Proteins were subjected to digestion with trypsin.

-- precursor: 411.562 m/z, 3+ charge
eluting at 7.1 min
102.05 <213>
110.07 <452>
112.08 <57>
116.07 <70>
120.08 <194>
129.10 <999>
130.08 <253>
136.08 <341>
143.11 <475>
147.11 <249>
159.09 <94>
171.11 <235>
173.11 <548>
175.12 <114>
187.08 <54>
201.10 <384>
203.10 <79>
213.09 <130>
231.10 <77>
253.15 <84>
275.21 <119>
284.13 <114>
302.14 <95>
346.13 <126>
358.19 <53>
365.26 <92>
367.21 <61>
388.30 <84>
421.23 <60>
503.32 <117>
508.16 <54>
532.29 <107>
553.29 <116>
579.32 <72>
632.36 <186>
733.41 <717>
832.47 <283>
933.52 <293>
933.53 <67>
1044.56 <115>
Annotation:
y1 +K: 147.11
y2 +K: 275.21
y3 +L: 388.30
y4 +D: 503.32
y5 +E: 632.36
y6 +T: 733.41
y6++: 367.21
y7 +V: 832.47
y8 +T: 933.52
y9-H2O: 1044.56
AET internal: 302.14
TED internal: 346.13
immonium E: 102.05
Best candidate: VAETVTEDLKK
Conf.: 99%
Close rivals: none
Calculated monoisotopic mass: 1231.6660 Da | Matched intensity: 33% | Bonds covered: 8 of 10 | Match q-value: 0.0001 | Neutral mass: 1231.664 Da | Stretches of unproven order: V1-E3